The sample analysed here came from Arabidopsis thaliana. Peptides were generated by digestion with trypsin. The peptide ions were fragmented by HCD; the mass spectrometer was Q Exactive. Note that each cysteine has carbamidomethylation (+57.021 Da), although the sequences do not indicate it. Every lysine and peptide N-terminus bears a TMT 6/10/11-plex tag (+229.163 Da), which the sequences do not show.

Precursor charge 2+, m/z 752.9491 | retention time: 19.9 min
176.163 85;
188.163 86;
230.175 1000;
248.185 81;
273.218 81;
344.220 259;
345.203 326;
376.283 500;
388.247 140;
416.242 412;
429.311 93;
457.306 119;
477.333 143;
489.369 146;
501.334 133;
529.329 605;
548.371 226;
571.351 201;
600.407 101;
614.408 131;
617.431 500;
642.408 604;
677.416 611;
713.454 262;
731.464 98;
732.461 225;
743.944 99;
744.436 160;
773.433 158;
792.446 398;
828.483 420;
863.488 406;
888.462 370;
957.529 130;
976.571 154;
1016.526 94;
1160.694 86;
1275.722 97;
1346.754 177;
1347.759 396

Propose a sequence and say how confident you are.
- DALLAN(+0.98)EATK, 99%

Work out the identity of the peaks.
230.175: whole tag
677.416: y4
529.329: b3
376.283: y1
828.483: b6
416.242: b2
863.488: y6
792.446: y5
345.203: b1
713.454: b5
548.371: y3
744.436: parent-NH3^2
976.571: y7
477.333: y2
388.247: a2
501.334: a3
957.529: b7
743.944: parent-H2O^2
1160.694: y9

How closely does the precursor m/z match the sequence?
The theoretical m/z is 752.9348, which gives an error of +19.0 ppm.

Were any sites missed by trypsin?
No missed sites.

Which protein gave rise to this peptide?
Annexin D1 (ANN1, Q9SYT0), residues 88 to 97.

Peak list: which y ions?
y1, y2, y3, y4, y5, y6, y7 and y9.